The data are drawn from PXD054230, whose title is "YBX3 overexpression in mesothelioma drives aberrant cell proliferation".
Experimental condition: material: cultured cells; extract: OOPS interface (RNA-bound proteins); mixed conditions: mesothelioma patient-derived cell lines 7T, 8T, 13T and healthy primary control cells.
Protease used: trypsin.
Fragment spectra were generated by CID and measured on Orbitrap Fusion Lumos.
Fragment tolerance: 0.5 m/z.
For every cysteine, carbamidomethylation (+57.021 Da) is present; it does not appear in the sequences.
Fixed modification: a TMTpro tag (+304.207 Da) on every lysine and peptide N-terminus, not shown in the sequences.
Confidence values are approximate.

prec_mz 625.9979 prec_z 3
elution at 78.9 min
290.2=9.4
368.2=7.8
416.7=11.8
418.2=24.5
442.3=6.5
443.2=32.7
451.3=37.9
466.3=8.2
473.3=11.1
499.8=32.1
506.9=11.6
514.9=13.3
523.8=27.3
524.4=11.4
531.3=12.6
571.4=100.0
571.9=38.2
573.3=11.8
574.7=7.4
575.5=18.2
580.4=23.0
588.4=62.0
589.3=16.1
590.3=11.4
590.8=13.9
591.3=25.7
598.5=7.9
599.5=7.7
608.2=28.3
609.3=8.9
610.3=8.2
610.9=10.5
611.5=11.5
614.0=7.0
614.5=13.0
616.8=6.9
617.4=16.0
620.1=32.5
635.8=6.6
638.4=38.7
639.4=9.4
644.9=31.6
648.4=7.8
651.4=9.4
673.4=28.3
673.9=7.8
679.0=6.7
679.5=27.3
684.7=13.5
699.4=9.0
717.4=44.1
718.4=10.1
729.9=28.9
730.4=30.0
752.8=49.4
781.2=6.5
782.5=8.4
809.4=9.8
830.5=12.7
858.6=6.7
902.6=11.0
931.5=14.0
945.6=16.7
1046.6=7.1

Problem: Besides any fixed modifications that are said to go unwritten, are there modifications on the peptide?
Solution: No.

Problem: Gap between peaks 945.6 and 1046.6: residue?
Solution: The match is threonine (T): gap 101.0, residue mass 101.0.

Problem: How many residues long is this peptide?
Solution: 14 residues in total.

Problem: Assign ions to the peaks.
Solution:
290.2 y(2) +DR
418.2 y(3) +Q
531.3 y(4) +I
588.4 y(5) +G
717.4 y(6) +E
830.5 y(7) +L
931.5 y(8) +T
466.3 y(8)++
638.4 b(3) +SDM
945.6 b(6) +PPL
1046.6 b(7) +T
523.8 b(7)++
580.4 b(8)++ +L
644.9 b(9)++ +E
673.4 b(10)++ +G
730.4 b(11)++ +I
699.4 y(6)-H2O
589.3 y(5) M+1
639.4 b(3) M+1
718.4 y(6) M+1

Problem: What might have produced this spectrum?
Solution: SDMPPLTLEGIQDR (almost certain)

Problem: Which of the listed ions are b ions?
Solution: b3, b6, b7, b8, b9, b10 and b11.

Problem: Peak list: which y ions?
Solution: y2, y3, y4, y5, y6, y7 and y8.